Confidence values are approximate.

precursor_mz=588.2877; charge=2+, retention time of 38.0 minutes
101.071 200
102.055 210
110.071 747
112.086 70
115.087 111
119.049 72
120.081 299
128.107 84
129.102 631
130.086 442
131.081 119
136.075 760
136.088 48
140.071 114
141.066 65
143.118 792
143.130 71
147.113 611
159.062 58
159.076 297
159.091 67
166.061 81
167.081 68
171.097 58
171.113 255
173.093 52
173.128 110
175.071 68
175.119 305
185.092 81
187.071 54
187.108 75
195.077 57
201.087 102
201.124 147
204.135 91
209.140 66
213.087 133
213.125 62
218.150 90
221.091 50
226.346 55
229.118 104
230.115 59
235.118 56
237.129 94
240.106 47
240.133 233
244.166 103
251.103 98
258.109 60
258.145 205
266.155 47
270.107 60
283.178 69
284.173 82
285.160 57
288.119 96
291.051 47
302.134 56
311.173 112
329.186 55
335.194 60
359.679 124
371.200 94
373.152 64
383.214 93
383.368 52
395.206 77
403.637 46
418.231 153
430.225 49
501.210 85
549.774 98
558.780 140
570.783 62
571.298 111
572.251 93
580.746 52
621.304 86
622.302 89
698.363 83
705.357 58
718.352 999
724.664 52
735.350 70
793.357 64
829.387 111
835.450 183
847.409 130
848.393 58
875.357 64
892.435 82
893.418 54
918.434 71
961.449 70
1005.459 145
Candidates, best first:
1) GLSAEPGW(diox)QAK | highly likely, 85%
Modified residues: dioxidation on W8; Bond coverage: 7 of 10; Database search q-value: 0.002; Taxon: Homo sapiens; Neutral mass: 1174.561 Da; Order not shown by the fragments: G1-L2, G7-Q9
What each peak is: 101.071 imm Q, 102.055 imm E, 129.102 y1-H2O, 130.086 y1-NH3, 143.118 a2, 147.113 y1, 159.091 imm W, 171.113 b2, 201.124 y2-NH3, 218.150 y2, 240.133 b3-H2O, 258.145 b3, 270.107 internal SAE-H2O, 288.119 internal SAE, 311.173 b4-H2O, 329.186 b4, 359.679 y6++, 373.152 internal PGW(diox), 501.210 internal PGW(diox)Q, 621.304 y5, 718.352 y6, 829.387 y7-H2O, 918.434 y8, 1005.459 y9

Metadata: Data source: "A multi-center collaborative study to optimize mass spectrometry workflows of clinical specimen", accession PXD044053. Material from Homo sapiens was analysed. The digest was prepared with trypsin. Fragmentation type: HCD.